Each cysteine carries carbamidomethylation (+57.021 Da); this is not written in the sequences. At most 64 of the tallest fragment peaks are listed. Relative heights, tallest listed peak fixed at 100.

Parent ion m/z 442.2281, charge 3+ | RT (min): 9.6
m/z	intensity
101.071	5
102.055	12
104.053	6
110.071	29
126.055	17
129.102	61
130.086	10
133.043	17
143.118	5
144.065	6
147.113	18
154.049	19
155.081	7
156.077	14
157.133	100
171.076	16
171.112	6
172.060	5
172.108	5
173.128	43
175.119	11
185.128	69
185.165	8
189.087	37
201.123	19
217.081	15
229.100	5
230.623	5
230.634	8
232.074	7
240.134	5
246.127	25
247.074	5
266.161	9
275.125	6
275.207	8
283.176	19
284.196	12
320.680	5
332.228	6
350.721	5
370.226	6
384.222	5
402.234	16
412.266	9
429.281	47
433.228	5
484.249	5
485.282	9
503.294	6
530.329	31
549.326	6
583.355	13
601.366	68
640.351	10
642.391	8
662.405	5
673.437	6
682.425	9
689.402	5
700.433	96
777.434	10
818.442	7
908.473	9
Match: SESLMDIHHKK
Estimated confidence: good
Calculated mass: 1323.6605 Da; Mass error: +1.5 ppm; Observed mass: 1323.662 Da
Fragment annotation: [(129.102, "y1-H2O"), (189.087, "a2"), (110.071, "immonium H"), (147.113, "y1"), (217.081, "b2"), (102.055, "immonium E"), (777.434, "y6"), (130.086, "y1-NH3"), (908.473, "y7"), (412.266, "y3"), (275.207, "y2"), (104.053, "immonium M"), (549.326, "y4"), (662.405, "y5")]
Probably co-isolated: ALVATPGKK, charge 2, m/z 442.78; its peaks: b2 185.128, b3 284.196, y3 332.228, y4 429.281, y5 530.329, y6 601.366, y7 700.433

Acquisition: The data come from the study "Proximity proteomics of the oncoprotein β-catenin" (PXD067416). This sample is of Homo sapiens origin. Transfected 293T cells were labelled with biotin, lysed in RIPA buffer, and biotinylated proteins were captured on streptavidin beads and digested on-bead with trypsin. Peptides were run on nano-LC C18 (60 min) with Orbitrap Velos Pro data-dependent CID. The sample: strain: HEK293T; material: cells, streptavidin pull-down of biotinylated proteins; treatment: biotin; dose: 500 µM biotin; time: 3 h biotin labelling; medium: DMEM with 10% fetal bovine serum. Digestion of the proteins employed trypsin. Instrument = LTQ Orbitrap Velos; fragmentation = HCD.